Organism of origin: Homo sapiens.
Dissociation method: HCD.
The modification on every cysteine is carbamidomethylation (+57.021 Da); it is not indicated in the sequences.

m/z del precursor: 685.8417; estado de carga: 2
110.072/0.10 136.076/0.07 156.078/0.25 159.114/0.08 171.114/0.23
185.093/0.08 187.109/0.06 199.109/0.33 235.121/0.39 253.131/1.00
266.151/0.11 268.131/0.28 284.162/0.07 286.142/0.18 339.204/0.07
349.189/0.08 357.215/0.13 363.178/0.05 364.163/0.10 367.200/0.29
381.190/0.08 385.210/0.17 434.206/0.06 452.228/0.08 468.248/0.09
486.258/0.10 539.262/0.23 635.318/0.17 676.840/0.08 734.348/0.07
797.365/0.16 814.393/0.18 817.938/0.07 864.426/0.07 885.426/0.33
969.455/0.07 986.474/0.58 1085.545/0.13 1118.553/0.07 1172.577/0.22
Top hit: TPSVTAQFSAQPH
Reliability: 0.99
Modified residues: none; Formula: C60H91N17O20; Monoisotopic mass: 1369.6626 Da; Bonds covered: 11 of 12; Taxon: Homo sapiens
Peak assignments: 156.08 (y1 +H) | 253.13 (y2 +P) | 381.19 (y3 +Q) | 452.23 (y4 +A) | 539.26 (y5 +S) | 814.39 (y7 +QF) | 885.43 (y8 +A) | 986.47 (y9 +T) | 1085.55 (y10 +V) | 1172.58 (y11 +S) | 635.32 (y12^2 +P) | 199.11 (b2 +TP) | 286.14 (b3 +S) | 385.21 (b4 +V) | 486.26 (b5 +T) | 1118.55 (b11) | 235.12 (y2-18) | 363.18 (y3-18) | 364.16 (y3-17) | 797.37 (y7-17) | 969.46 (y9-17) | 268.13 (b3-18) | 367.20 (b4-18) | 468.25 (b5-18) | 171.11 (a2) | 357.22 (a4) | 676.84 (precursor-18^2) | 159.11 (int. SV-28) | 185.09 (int. PS) | 187.11 (int. SV) | 266.15 (int. PSV-18) | 284.16 (int. PSV) | 434.21 (int. AQFS) | 110.07 (imm H)